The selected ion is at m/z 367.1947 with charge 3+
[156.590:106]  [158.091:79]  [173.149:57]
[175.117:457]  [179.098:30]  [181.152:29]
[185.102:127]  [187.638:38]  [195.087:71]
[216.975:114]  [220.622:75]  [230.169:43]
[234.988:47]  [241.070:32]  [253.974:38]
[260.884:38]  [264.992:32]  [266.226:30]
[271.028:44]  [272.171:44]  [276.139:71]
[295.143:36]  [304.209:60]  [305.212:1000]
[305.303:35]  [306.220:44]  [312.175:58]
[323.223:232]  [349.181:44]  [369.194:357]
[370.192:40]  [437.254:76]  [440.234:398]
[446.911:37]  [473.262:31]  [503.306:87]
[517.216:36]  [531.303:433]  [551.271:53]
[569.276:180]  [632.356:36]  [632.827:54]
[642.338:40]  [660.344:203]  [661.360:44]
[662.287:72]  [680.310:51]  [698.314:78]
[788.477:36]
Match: (tmtpro)-PEEAGHR
Assignment confidence: very strong, 99%
Modifications: a TMTpro tag on the N-terminus; Elemental formula: C40[13C]7H75N13[15N]2O15; Mass error: -10.9 ppm; Matched intensity: 72%; Bonds covered: 6 of 6; Protein match: Nucleolar protein 56 (NOP56, O00567); Neutral mass: 1098.562 Da; Termini: one end was not made by the enzyme
Fragment assignments: {"y2++": 156.590, "y1-NH3": 158.091, "y1": 175.117, "y3++": 185.102, "internal GH": 195.087, "y4++": 220.622, "y5-H2O++": 276.139, "tag ion": 305.212, "y2": 312.175, "y3": 369.194, "y4": 440.234, "a2": 503.306, "b2": 531.303, "y5": 569.276, "a3": 632.356, "b3-H2O": 642.338, "b3": 660.344, "y6-H2O": 680.310, "y6": 698.314}

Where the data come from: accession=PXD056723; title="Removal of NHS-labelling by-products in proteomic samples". The study covers Homo sapiens and Bos taurus. Experimental condition: strain: Expi293; material: cell line tryptic peptides; treatment: Tris quench. Digestion was done with trypsin. Tandem mass spectra were obtained on Orbitrap Ascend by means of HCD fragmentation.